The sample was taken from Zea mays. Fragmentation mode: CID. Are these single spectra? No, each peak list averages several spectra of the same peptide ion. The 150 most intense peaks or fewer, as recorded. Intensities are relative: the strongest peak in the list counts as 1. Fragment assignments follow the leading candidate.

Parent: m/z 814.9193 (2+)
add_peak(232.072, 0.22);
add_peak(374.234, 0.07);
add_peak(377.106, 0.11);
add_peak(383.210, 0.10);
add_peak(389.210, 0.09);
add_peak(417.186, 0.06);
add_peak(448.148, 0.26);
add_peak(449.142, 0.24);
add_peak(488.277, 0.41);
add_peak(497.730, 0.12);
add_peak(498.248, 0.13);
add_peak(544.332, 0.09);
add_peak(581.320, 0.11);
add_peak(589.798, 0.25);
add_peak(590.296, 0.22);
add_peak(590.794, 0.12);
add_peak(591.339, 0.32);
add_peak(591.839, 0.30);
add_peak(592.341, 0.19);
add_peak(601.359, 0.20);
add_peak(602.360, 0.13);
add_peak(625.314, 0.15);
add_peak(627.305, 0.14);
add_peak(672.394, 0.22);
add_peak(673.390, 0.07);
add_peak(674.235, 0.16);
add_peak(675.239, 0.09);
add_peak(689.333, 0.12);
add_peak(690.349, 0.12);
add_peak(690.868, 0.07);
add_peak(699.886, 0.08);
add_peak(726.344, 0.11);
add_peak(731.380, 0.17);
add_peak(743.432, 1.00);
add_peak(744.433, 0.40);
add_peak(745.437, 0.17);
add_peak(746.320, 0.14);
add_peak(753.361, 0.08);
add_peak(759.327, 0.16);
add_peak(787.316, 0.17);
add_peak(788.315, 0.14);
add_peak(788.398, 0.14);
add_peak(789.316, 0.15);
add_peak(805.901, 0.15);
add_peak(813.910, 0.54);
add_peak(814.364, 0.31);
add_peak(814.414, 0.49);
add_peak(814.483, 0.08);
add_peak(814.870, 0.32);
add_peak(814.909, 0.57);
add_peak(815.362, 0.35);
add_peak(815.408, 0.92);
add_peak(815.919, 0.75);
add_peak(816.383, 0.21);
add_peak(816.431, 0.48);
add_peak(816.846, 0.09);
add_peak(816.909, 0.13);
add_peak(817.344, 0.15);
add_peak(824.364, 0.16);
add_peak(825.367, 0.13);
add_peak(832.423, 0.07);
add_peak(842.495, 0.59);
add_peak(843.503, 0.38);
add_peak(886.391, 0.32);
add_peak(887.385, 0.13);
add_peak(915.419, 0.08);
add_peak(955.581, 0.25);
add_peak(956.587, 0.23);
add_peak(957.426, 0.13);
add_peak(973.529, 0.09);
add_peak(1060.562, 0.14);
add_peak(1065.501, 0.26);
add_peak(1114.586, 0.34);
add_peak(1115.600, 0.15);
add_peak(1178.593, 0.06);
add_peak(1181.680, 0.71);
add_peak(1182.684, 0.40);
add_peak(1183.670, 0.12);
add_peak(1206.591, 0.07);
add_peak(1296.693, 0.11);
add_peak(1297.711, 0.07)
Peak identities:
389.210	y4
488.277	y5
601.359	y6
672.394	y7
743.432	y8
842.495	y9
955.581	y10
1181.680	y12
591.339	y12²⁺
1296.693	y13
232.072	b2
448.148	b4
674.235	b6
787.316	b7
886.391	b8
957.426	b9
690.868	y14-NH3²⁺
759.327	a7
805.901	parent-H2O²⁺
814.909	parent²⁺
377.106	internal-C[Carbamidomethyl]TD
581.320	internal-PELVAA
591.839	y12²⁺ isotope
592.341	y12²⁺ 2nd isotope
602.360	y6 isotope
673.390	y7 isotope
675.239	b6 isotope
744.433	y8 isotope
745.437	y8 2nd isotope
788.315	b7 isotope
815.408	parent²⁺ isotope
815.919	parent²⁺ 2nd isotope
816.431	parent²⁺ 3rd isotope
843.503	y9 isotope
887.385	b8 isotope
956.587	y10 isotope
1182.684	y12 isotope
1183.670	y12 2nd isotope
1297.711	y13 isotope
Best candidate: AC[Carbamidomethyl]TDPELVAAIVGNAK 99%
Modifications: carbamidomethylation on C2 | Theoretical neutral mass: 1627.8240 Da | Matched intensity: 62%